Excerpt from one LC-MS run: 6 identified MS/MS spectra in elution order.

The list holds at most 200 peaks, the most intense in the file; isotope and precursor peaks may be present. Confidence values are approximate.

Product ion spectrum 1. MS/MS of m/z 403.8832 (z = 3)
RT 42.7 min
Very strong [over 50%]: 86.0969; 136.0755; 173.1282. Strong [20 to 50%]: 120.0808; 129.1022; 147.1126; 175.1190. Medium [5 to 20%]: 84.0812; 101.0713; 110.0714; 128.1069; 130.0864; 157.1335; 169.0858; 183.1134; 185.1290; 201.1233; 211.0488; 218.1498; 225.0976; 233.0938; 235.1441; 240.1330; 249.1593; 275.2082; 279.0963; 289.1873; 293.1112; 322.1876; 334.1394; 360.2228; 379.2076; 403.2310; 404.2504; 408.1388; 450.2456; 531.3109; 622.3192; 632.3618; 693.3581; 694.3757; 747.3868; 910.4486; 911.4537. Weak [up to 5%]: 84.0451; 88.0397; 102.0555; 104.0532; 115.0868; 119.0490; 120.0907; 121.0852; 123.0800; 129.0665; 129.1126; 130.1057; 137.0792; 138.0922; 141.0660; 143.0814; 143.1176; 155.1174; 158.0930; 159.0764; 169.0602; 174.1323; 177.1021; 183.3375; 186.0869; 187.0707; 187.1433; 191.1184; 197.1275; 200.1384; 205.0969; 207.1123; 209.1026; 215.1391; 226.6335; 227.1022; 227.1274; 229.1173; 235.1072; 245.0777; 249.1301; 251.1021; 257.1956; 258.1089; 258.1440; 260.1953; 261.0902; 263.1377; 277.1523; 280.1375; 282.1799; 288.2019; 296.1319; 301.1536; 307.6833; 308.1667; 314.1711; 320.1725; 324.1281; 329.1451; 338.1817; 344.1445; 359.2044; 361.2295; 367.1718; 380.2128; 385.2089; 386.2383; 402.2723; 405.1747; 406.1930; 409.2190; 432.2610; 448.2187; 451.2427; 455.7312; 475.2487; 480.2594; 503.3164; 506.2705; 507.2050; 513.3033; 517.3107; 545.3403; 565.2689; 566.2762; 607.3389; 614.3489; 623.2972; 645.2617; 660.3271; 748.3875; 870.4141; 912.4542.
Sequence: VTVYDEVEKK, probability 0.99
Peaks accounted for: {"136.0755": "immonium Y", "173.1282": "a2", "129.1022": "y1-H2O", "147.1126": "y1", "84.0812": "immonium K-NH3", "201.1233": "b2", "910.4486": "y7", "130.0864": "y1-NH3", "747.3868": "y6", "275.2082": "y2", "183.1134": "b2-H2O", "911.4537": "y7 iso1", "632.3618": "y5", "408.1388": "internal YDE", "137.0792": "immonium Y iso1", "386.2383": "y3-H2O", "102.0555": "immonium E", "88.0397": "immonium D", "84.0451": "immonium E-H2O", "503.3164": "y4", "748.3875": "y6 iso1", "614.3489": "y5-H2O", "507.2050": "internal VYDE", "455.7312": "y7^2", "344.1445": "internal DEV", "308.1667": "y5-NH3^2", "174.1323": "a2 iso1", "912.4542": "y7 iso2", "282.1799": "b3-H2O", "130.1057": "y1-H2O iso1", "257.1956": "y2-H2O", "307.6833": "y5-H2O^2"}

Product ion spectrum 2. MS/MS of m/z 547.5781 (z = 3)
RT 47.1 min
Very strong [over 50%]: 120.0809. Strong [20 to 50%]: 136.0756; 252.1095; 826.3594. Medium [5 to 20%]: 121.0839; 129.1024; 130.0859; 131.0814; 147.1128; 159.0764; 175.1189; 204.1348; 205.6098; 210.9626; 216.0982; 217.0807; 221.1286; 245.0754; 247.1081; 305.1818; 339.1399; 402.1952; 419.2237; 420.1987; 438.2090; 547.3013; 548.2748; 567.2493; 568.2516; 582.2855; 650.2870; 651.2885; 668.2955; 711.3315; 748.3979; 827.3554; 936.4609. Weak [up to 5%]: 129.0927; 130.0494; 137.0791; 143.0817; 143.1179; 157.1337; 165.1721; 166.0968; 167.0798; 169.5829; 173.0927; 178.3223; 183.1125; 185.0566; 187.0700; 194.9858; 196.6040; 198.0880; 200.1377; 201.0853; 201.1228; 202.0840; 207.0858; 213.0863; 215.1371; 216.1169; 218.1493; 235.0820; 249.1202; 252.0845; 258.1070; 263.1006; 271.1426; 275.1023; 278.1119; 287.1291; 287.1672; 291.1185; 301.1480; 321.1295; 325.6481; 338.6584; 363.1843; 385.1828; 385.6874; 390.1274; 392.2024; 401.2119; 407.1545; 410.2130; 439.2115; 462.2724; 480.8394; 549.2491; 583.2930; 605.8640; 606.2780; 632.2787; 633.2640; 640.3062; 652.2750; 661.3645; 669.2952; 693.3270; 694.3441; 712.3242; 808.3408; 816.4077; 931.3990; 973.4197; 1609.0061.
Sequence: HNSVETFDEYNTGK, probability 0.99
Peaks accounted for: {"120.0809": "immonium F", "252.1095": "b2", "136.0756": "immonium Y", "826.3594": "y7", "650.2870": "b6-H2O", "129.1024": "y1-H2O", "567.2493": "b5", "305.1818": "y3", "582.2855": "y5", "438.2090": "b4", "131.0814": "internal TG-CO", "339.1399": "b3", "204.1348": "y2", "147.1128": "y1", "216.0982": "internal NT", "419.2237": "y4", "402.1952": "y4-NH3", "245.0754": "internal DE", "420.1987": "b4-H2O", "711.3315": "y6", "159.0764": "internal TG", "668.2955": "b6", "827.3554": "y7 iso1", "217.0807": "internal DE-CO", "130.0859": "y1-NH3", "651.2885": "b6-H2O iso1", "568.2516": "b5 iso1", "121.0839": "immonium F iso1", "263.1006": "internal FD", "693.3270": "y6-H2O", "410.2130": "a4", "325.6481": "b6-H2O^2", "321.1295": "b3-H2O", "401.2119": "y4-H2O", "808.3408": "y7-H2O", "640.3062": "a6", "235.0820": "b2-NH3", "439.2115": "b4 iso1", "669.2952": "b6 iso1", "973.4197": "y8", "301.1480": "internal NSV", "278.1119": "internal YN", "583.2930": "y5 iso1", "407.1545": "internal EYN", "202.0840": "internal NS", "287.1672": "y3-H2O", "549.2491": "b5-H2O", "198.0880": "internal NT-H2O", "137.0791": "immonium Y iso1"}

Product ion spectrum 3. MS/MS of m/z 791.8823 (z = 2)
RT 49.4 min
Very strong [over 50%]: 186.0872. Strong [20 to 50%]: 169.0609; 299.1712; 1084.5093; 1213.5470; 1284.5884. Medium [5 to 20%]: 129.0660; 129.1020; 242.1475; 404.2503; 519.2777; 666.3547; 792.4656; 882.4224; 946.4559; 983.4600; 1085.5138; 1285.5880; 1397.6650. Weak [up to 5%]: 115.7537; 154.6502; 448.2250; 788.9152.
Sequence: GQLAETTSEFDKEK, probability 0.99
Peaks accounted for: {"186.0872": "b2", "299.1712": "b3", "169.0609": "b2-NH3", "1213.5470": "y10", "1284.5884": "y11", "1084.5093": "y9", "404.2503": "y3", "129.1020": "y1-H2O", "882.4224": "y7", "519.2777": "y4", "1085.5138": "y9 iso1", "1285.5880": "y11 iso1", "666.3547": "y5", "242.1475": "internal QL", "1397.6650": "y12", "983.4600": "y8"}

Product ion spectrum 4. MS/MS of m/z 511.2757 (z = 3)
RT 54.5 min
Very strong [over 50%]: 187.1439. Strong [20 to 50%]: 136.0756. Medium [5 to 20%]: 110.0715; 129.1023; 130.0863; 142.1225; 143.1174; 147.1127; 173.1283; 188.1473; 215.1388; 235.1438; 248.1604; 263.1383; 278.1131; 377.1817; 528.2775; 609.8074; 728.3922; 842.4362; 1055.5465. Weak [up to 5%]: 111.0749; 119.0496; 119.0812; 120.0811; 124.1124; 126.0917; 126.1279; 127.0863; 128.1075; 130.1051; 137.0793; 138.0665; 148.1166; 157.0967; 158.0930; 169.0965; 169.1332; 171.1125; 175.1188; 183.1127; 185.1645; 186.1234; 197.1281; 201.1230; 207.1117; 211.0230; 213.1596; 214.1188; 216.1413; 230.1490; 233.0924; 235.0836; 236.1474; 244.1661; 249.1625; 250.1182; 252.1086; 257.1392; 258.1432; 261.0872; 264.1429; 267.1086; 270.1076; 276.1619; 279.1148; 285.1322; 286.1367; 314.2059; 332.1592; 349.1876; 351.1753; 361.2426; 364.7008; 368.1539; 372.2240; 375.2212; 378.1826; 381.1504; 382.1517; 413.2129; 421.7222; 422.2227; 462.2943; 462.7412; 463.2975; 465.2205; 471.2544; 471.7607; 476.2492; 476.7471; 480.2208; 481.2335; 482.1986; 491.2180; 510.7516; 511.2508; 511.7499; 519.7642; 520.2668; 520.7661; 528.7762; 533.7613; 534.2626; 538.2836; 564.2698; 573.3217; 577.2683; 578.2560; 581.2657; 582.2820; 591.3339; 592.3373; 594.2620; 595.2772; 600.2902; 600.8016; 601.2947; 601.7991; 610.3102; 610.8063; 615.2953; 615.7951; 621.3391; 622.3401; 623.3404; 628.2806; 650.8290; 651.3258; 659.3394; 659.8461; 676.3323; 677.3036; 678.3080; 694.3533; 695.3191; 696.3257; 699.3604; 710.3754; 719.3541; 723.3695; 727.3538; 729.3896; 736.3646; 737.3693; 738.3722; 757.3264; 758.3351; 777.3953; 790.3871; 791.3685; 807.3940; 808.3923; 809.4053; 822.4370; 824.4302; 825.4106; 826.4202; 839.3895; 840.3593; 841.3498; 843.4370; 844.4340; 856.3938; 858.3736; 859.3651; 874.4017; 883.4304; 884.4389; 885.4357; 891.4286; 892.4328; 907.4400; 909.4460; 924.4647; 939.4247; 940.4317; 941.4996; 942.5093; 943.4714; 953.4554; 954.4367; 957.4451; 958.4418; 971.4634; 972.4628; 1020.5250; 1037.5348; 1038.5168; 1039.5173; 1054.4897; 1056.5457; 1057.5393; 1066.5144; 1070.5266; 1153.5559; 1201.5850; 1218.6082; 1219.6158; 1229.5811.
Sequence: TIVYNVNHETLTK, probability 0.99
Peaks accounted for: {"187.1439": "a2", "136.0756": "immonium Y", "235.1438": "internal VY-CO", "110.0715": "immonium H", "215.1388": "b2", "147.1127": "y1", "129.1023": "y1-H2O", "278.1131": "internal YN", "842.4362": "y7", "188.1473": "a2 iso1", "1055.5465": "y9", "248.1604": "y2", "130.0863": "y1-NH3", "263.1383": "internal VY", "609.8074": "y10^2", "377.1817": "internal VYN", "728.3922": "y6", "528.2775": "y9^2", "186.1234": "internal NV-CO", "591.3339": "y5", "462.2943": "y4", "610.3102": "y10^2 iso1", "1056.5457": "y9 iso1", "843.4370": "y7 iso1", "185.1645": "internal IV-CO", "601.2947": "y10-NH3^2", "381.1504": "internal NHE", "1038.5168": "y9-NH3", "659.3394": "y11^2", "252.1086": "internal NH", "230.1490": "y2-H2O", "214.1188": "internal NV", "825.4106": "y7-NH3", "519.7642": "y9-NH3^2", "528.7762": "y9^2 iso1", "137.0793": "immonium Y iso1", "236.1474": "internal VY-CO iso1", "476.2492": "internal VYNV", "659.8461": "y11^2 iso1", "482.1986": "internal NHET", "216.1413": "b2 iso1", "601.7991": "y10-NH3^2 iso1", "729.3896": "y6 iso1", "421.7222": "y7^2", "267.1086": "internal HE", "361.2426": "y3", "213.1596": "internal IV", "573.3217": "y5-H2O", "1219.6158": "y10 iso1", "1218.6082": "y10", "111.0749": "immonium H iso1", "1037.5348": "y9-H2O", "378.1826": "internal VYN iso1", "197.1281": "b2-H2O", "1070.5266": "b9", "364.7008": "y6^2", "279.1148": "internal YN iso1", "1039.5173": "y9-NH3 iso1", "250.1182": "internal YN-CO", "824.4302": "y7-H2O", "826.4202": "y7-NH3 iso1", "249.1625": "y2 iso1", "650.8290": "y11-NH3^2", "422.2227": "y7^2 iso1", "368.1539": "internal HET", "600.8016": "y10-H2O^2", "314.2059": "b3", "520.2668": "y9-NH3^2 iso1", "610.8063": "y10^2 iso2", "1201.5850": "y10-NH3", "264.1429": "internal VY iso1", "651.3258": "y11-NH3^2 iso1", "382.1517": "internal NHE iso1", "463.2975": "y4 iso1", "924.4647": "b8-NH3", "520.7661": "y9-NH3^2 iso2", "592.3373": "y5 iso1", "465.2205": "internal NVNH", "1153.5559": "b10-H2O", "480.2208": "internal VNHE", "130.1051": "y1-H2O iso1", "148.1166": "y1 iso1", "844.4340": "y7 iso2", "413.2129": "y7-NH3^2", "351.1753": "internal VNH"}

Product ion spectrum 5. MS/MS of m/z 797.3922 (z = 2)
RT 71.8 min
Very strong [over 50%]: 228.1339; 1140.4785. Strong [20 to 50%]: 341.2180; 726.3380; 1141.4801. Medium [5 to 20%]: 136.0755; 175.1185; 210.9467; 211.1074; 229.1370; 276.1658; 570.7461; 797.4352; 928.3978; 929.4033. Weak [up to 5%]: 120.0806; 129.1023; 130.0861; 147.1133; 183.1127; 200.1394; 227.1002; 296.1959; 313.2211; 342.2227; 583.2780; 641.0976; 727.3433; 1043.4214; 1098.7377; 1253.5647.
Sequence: LNIIPDSDGTYETR, probability 0.99
Peaks accounted for: {"228.1339": "b2", "1140.4785": "y10", "341.2180": "b3", "1141.4801": "y10 iso1", "726.3380": "y6", "928.3978": "y8", "276.1658": "y2", "175.1185": "y1", "136.0755": "immonium Y", "229.1370": "b2 iso1", "929.4033": "y8 iso1", "211.1074": "b2-NH3", "570.7461": "y10^2", "200.1394": "a2", "1043.4214": "y9", "1253.5647": "y11", "727.3433": "y6 iso1", "313.2211": "a3", "342.2227": "b3 iso1"}

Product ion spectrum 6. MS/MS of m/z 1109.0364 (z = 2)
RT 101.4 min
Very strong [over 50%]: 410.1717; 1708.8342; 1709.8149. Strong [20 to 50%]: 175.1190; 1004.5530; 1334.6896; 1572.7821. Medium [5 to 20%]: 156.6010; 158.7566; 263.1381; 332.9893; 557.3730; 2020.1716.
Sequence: VYM[Oxidation]VPNYSNEFGQDVLAVR, probability 0.90
Peaks accounted for: {"1708.8342": "y15", "410.1717": "b3", "1334.6896": "y12", "1004.5530": "y9", "175.1190": "y1", "557.3730": "y5", "263.1381": "b2"}

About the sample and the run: Sample conditions: organism: human gut metagenome; material: feces. Digest: trypsin. Instrument: Q Exactive HF.